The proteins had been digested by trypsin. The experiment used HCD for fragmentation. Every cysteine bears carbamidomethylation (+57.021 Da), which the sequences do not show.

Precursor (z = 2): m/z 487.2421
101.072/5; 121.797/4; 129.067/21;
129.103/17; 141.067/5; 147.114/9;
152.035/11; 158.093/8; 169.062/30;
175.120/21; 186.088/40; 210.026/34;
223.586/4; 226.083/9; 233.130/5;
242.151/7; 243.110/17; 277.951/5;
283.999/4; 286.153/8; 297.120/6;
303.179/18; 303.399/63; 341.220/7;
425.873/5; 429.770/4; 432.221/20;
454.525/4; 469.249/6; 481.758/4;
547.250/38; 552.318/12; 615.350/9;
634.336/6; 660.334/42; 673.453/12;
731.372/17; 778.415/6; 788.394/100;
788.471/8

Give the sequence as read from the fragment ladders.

Neutral precursor mass: 972.470 Da, from m/z 487.2421 at charge 2+.

y series (read from the C-terminus; start 19.018, water plus a proton):
y1 175.120: +156.102 = R
y2 303.179: +128.059 = Q
y3 432.221: +129.042 = E
y4 547.250: +115.029 = D
y5 660.334: +113.084 = L/I
y6 731.372: +71.038 = A
y7 788.394: +57.022 = G
From: last y ion; to: whole peptide (MH+); difference: 185.08 = maybe A + N, or G + Q; order not shown

b-ion series, N-terminus onward, starting at 1.007 (a proton):
b2 186.088: +185.081 = maybe A + N, or G + Q; order not shown
b3 243.110: +57.022 = G

That gives [gap 185.081]GALDEQR; these steps do not settle the rest. L stands for leucine or isoleucine, which have the same mass.

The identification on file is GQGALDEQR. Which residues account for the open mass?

GQ accounts for the 185.081 gap (calc. 185.080).
The whole peptide comes to 972.462 Da, against 972.470 measured.

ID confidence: near certain, 99%
Fragment matches: 101.07: immonium Q, 129.07: int(GA), 158.09: a2, 169.06: b2-NH3, 175.12: y1, 186.09: b2, 226.08: b3-NH3, 242.15: int(GAL), 243.11: b3, 286.15: y2-NH3, 297.12: b4-NH3, 303.18: y2, 432.22: y3, 547.25: y4, 660.33: y5, 731.37: y6, 788.39: y7